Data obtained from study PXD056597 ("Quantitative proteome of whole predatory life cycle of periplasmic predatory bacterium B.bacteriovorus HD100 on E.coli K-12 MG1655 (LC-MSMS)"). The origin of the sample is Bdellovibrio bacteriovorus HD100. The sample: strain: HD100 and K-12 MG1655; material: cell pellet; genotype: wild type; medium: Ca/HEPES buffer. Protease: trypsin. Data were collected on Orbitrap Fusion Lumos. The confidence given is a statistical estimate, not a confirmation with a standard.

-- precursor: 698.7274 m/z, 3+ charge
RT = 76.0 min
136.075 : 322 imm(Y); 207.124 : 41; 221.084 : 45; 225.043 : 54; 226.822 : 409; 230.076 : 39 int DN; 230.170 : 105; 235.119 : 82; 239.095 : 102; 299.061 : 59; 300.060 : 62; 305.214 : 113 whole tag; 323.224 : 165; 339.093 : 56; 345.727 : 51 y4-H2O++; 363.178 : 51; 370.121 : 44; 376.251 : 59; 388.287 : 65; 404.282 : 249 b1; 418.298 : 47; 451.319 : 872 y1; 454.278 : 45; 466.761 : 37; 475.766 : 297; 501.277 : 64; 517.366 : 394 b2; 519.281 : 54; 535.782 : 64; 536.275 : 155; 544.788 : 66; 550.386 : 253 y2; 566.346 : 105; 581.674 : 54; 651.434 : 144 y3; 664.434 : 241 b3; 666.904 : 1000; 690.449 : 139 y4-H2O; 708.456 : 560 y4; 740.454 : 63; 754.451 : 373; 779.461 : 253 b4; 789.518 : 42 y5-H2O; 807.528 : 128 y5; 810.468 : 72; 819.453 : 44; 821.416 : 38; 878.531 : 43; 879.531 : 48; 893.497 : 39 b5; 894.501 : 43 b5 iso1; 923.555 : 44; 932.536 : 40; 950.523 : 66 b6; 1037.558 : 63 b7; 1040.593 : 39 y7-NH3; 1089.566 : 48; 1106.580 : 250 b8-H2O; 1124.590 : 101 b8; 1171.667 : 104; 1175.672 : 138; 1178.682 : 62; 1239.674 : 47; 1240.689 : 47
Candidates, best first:
* [TMTpro]-VLFDNGSSYVGTVK[TMTpro] | firm, 99%
Modifications: a TMTpro tag on the N-terminus and a TMTpro tag on K14; Calculated monoisotopic mass: 2093.1654 Da; Error: -2.4 ppm; Share of listed intensity explained: 49%; Backbone bonds with an ion: 13 of 13; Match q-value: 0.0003